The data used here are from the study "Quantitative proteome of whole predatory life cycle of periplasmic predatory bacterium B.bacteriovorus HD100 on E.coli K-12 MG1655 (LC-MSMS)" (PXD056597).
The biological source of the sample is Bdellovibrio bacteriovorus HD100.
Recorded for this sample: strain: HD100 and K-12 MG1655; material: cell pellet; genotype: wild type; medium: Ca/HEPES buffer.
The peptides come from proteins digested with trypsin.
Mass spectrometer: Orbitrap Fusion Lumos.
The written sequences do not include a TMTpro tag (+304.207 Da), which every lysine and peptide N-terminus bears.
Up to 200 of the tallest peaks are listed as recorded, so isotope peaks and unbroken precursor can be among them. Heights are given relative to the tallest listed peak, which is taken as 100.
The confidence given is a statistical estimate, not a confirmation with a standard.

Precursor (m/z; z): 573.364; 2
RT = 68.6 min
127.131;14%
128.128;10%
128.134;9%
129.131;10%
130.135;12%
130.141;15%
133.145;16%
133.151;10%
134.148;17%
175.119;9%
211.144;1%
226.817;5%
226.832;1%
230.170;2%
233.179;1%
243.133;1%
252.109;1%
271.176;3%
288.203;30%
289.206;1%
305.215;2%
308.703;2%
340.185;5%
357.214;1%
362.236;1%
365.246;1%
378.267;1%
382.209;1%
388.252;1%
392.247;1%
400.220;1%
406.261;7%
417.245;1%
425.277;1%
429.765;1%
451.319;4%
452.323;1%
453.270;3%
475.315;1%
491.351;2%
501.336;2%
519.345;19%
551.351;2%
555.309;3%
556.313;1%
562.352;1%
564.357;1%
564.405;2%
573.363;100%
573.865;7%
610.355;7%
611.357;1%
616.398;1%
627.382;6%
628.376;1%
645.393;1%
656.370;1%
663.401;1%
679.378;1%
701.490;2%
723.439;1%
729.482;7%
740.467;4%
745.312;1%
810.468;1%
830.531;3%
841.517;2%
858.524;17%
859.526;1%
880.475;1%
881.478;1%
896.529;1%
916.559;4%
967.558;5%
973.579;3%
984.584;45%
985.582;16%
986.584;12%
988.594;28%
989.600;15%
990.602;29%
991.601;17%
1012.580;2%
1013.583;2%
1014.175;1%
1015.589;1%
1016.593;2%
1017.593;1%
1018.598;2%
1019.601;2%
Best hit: TLPLEIR (75%); or TIPLEIR (25%)
Mass alone cannot separate the I and L versions.
Observed mass: 1144.713 Da
Annotation for the leading candidate: 175.119 (y1+) | 288.203 (y2+) | 417.245 (y3+) | 627.382 (y5+) | 740.467 (y6+) | 406.261 (b1+) | 519.345 (b2+) | 616.398 (b3+) | 729.482 (b4+) | 858.524 (b5+) | 271.176 (y2-NH3+) | 400.220 (y3-NH3+) | 610.355 (y5-NH3+) | 723.439 (y6-NH3+) | 501.336 (b2-H2O+) | 378.267 (a1+) | 491.351 (a2+) | 701.490 (a4+) | 830.531 (a5+) | 564.357 (prec-H2O++) | 573.363 (prec++) | 340.185 (int. PLE) | 453.270 (int. LPLE) | 305.215 (cleaved tag) | 127.131 (tag reporter) | 128.128 (tag reporter) | 128.134 (tag reporter) | 129.131 (tag reporter) | 130.135 (tag reporter) | 130.141 (tag reporter) | 133.145 (tag reporter) | 133.151 (tag reporter) | 134.148 (tag reporter) | 289.206 (y2+ isotope) | 573.865 (prec++ isotope) | 611.357 (y5-NH3+ isotope) | 859.526 (b5+ isotope)